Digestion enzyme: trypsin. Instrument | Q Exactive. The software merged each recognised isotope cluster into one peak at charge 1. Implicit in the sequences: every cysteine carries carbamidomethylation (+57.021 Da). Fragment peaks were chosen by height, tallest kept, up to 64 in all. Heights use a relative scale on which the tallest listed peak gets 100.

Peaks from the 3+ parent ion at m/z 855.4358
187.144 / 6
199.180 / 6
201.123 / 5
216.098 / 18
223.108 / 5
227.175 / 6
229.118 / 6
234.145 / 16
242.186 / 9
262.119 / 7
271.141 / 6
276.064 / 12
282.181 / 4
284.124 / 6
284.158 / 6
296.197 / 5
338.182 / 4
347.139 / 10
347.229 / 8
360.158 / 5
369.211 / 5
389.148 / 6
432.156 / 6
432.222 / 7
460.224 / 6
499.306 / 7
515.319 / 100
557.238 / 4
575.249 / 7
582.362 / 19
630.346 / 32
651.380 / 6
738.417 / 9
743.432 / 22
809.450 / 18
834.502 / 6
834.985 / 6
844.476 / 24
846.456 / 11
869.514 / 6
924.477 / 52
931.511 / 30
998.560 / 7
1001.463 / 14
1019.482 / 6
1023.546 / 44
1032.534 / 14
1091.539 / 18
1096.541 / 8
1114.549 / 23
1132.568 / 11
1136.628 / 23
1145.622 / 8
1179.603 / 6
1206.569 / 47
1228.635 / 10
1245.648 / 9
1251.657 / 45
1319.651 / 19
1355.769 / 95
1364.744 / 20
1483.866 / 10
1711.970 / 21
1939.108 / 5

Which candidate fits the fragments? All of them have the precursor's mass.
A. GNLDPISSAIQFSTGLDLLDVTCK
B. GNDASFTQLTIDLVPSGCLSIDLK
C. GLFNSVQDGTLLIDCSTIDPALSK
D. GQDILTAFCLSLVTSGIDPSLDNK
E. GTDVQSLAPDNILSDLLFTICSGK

GLFNSVQDGTLLIDCSTIDPALSK, labeled C. Matching b and y ions: 0 for A, 0 for B, 14 for C, 3 for D and 1 for E.

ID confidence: confident, 99%
Identified fragments:
  199.18 LL-CO internal
  201.12 y4-NH3²⁺
  227.18 LL internal
  229.12 ID internal
  234.15 y2
  262.12 FN internal
  276.06 DC internal
  282.18 PAL internal
  284.12 DPA internal
  347.23 y3
  369.21 PALS internal
  389.15 IDC internal
  432.22 b4
  515.32 y5
  630.35 y6
  743.43 y7
  844.48 y8
  931.51 y9
  1001.46 b10-H2O
  1019.48 b10
  1091.54 y10
  1114.55 b11-H2O
  1132.57 b11
  1206.57 y11
  1245.65 b12
  1319.65 y12